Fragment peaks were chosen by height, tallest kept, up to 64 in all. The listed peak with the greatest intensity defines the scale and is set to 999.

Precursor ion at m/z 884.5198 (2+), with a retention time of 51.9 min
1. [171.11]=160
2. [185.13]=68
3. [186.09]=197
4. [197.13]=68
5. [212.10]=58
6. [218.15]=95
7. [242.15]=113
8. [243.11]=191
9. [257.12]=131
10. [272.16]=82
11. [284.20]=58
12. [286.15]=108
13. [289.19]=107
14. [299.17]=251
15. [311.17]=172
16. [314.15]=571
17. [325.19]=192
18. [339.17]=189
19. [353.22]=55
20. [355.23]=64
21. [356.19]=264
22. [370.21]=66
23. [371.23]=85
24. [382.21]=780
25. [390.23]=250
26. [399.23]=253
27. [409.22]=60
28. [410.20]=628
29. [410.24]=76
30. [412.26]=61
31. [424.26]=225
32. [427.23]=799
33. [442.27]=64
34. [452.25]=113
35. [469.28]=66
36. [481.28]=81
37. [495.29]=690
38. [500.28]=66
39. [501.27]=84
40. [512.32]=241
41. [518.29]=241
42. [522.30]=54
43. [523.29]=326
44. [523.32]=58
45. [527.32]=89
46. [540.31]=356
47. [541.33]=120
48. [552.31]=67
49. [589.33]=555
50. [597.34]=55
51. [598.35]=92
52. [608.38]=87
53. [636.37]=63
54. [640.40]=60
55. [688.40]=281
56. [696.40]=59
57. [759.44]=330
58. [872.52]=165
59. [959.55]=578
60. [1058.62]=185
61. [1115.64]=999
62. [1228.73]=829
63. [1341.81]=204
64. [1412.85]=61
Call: LGANAILGVSLAVAQTAAK
Confidence: 0.99
Error: -0.2 ppm; Share of listed intensity explained: 75%; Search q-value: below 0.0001; Protein's organism: Prevotella intermedia; Order not shown by the fragments: L1-G2, A18-K19
Explained peaks:
| m/z | ion |
|---|---|
| 171.11 | b2+ |
| 185.13 | int. AI |
| 186.09 | int. AN |
| 218.15 | y2+ |
| 242.15 | b3+ |
| 243.11 | int. GAN |
| 257.12 | int. ANA |
| 272.16 | y3-NH3+ |
| 284.20 | int. ILG |
| 289.19 | y3+ |
| 299.17 | int. NAI |
| 314.15 | int. GANA |
| 339.17 | b4-NH3+ |
| 355.23 | int. AILG |
| 356.19 | b4+ |
| 370.21 | int. ANAI |
| 371.23 | int. VSLA |
| 390.23 | y4+ |
| 399.23 | a5+ |
| 409.22 | b5-H2O+ |
| 410.20 | b5-NH3+ |
| 412.26 | int. NAIL |
| 427.23 | b5+ |
| 500.28 | y5-H2O+ |
| 501.27 | y5-NH3+ |
| 512.32 | a6+ |
| 518.29 | y5+ |
| 522.30 | b6-H2O+ |
| 523.29 | b6-NH3+ |
| 540.31 | b6+ |
| 589.33 | y6+ |
| 636.37 | b7-NH3+ |
| 688.40 | y7+ |
| 759.44 | y8+ |
| 872.52 | y9+ |
| 959.55 | y10+ |
| 1058.62 | y11+ |
| 1115.64 | y12+ |
| 1228.73 | y13+ |
| 1341.81 | y14+ |
| 1412.85 | y15+ |

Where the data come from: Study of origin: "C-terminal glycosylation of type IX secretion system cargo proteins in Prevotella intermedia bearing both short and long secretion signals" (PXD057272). Biological source: Prevotella intermedia ATCC 25611 = DSM 20706. The proteins were cleaved with trypsin. Instrument | Orbitrap Fusion Lumos.